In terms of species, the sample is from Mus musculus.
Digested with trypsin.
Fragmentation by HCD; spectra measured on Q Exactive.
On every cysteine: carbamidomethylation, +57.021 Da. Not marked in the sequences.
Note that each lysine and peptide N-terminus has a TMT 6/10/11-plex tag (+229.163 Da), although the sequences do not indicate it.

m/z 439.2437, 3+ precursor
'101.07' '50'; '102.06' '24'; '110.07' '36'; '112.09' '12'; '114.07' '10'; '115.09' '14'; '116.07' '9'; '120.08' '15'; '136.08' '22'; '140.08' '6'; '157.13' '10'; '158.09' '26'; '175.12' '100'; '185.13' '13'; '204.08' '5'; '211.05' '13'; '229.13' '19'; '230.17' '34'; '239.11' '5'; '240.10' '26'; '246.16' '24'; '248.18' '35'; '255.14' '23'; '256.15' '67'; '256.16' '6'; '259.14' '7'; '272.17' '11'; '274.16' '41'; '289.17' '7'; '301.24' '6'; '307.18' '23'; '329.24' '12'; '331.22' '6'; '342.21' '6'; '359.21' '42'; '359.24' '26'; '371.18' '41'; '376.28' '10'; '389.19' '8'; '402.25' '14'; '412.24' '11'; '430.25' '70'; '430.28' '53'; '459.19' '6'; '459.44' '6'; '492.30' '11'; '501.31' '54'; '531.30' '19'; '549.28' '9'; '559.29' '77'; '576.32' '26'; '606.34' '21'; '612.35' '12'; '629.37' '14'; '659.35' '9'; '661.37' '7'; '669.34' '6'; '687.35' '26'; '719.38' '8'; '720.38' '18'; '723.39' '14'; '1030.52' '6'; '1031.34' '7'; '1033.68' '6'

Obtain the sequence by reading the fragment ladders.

A precursor at m/z 439.2437 with charge 3+ means a neutral mass of 1314.709 Da.

y series, read from the C-terminus, beginning at water plus a proton (19.018):
y1 175.12: +156.10 = R
y2 246.16: +71.04 = A
y3 359.24: +113.08 = L/I
y4 430.28: +71.04 = A
y5 501.31: +71.03 = A
y6 629.37: +128.06 = Q
Step from the last y ion to MH+: 686.35 = an unread stretch

In the b series, reading runs from the N-terminus and begins at a proton (1.007):
b1 359.21: +358.20 = E with the terminal +229.16
b2 430.25: +71.04 = A
b3 559.29: +129.04 = E
b4 687.35: +128.06 = Q

Record: peptide EAEQQAALAR, matched; mass 1314.709 Da, calculated. The steps do not tell L from I, so the letters chosen there are not shown by the ladders.

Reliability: secure, 99%
Labelled peaks:
101.07 imm. Q
102.06 imm. E
112.09 imm. R-NH3
157.13 internal AL-CO
158.09 y1-NH3
175.12 y1
185.13 internal AL
229.13 y2-NH3
230.17 cleaved tag
246.16 y2
256.16 internal AAL
331.22 a1
342.21 y3-NH3
359.21 b1
359.24 y3
402.25 a2
412.24 b2-H2O
430.25 b2
430.28 y4
501.31 y5
531.30 a3
559.29 b3
612.35 y6-NH3
629.37 y6
669.34 b4-H2O
687.35 b4